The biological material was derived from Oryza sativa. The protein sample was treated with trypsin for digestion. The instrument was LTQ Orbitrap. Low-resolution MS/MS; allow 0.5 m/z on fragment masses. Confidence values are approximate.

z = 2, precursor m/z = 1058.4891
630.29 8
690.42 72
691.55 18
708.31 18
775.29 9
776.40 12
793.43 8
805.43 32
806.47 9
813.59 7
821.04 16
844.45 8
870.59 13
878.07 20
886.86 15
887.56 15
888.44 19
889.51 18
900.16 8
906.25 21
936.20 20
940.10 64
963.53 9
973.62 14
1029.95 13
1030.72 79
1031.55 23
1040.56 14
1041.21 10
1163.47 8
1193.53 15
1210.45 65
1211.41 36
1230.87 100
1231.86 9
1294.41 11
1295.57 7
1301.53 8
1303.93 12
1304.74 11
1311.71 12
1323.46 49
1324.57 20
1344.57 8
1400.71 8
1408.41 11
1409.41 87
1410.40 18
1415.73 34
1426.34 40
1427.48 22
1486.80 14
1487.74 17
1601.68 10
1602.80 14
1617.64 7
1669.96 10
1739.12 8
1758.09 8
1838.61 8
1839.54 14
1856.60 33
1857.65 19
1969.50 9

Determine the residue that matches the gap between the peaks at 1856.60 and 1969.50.
Observed 112.90, residue mass 113.08, matched to leucine or isoleucine (L/I).

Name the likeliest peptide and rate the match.
GLENTDYLC(cam)NMDPYAVLK - almost certain, 99%

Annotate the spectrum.
1409.41 is b12-NH3, 690.42 is y6, 1210.45 is y10, 1323.46 is y11, 1426.34 is b12, 1211.41 is y10 isotope, 1856.60 is b16, 805.43 is y7, 1427.48 is b12 isotope, 906.25 is b8, 936.20 is y8, 1324.57 is y11 isotope, 888.44 is b8-H2O, 1857.65 is b16 isotope, 1410.40 is b12-NH3 isotope, 691.55 is y6 isotope, 1486.80 is y12, 973.62 is y16^2+, 1839.54 is b16-NH3, 1029.95 is y17^2+, 1408.41 is b12-H2O, 1294.41 is b11-NH3, 1601.68 is y13, 775.29 is b7-H2O, 806.47 is y7 isotope, 1969.50 is b17, 630.29 is b6, 1838.61 is b16-H2O, 793.43 is b7, 1163.47 is b10-NH3, 1295.57 is b11-NH3 isotope

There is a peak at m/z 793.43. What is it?
The peak at m/z 793.43 is b7: the first 7 residues (GLENTDY), charge 1+.

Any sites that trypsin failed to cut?
It has none.

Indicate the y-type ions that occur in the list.
y6, y7, y8, y10, y11, y12, y13, y16 and y17.